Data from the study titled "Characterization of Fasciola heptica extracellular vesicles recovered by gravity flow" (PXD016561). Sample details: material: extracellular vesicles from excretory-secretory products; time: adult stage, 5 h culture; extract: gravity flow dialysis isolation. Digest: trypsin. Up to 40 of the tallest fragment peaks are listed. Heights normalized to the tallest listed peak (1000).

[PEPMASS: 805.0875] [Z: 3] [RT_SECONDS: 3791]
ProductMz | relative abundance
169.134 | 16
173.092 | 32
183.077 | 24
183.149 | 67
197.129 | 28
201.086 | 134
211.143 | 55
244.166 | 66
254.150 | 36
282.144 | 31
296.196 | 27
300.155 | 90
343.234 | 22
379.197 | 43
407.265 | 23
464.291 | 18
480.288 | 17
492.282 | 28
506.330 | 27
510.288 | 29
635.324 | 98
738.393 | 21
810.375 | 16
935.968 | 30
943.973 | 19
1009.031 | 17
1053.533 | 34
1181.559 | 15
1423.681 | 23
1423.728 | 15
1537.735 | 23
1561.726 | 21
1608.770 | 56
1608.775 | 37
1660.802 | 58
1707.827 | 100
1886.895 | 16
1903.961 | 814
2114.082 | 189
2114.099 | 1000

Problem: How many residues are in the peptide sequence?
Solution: 22 residues.

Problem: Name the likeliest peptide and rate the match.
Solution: EAVPLPVVANNQQSQEQTHVPK
Reliability: 99%

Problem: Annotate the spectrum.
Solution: internal-VP-CO (169.134); a2 (173.092); b2-H2O (183.077); internal-PL-CO (183.149); internal-VP (197.129); b2 (201.086); internal-PL (211.143); y2 (244.166); b3-H2O (282.144); internal-PVV (296.196); b3 (300.155); y3 (343.234); b4-H2O (379.197); internal-VPLP (407.265); y4 (480.288); b5-H2O (492.282); internal-PLPVV (506.330); b5 (510.288); y20(3+) (738.393); y17-NH3(2+) (943.973); y18(2+) (1009.031); y9 (1053.533); y12 (1423.681); y13 (1537.735); y14 (1608.775); y15 (1707.827); y17 (1903.961); y19 (2114.099)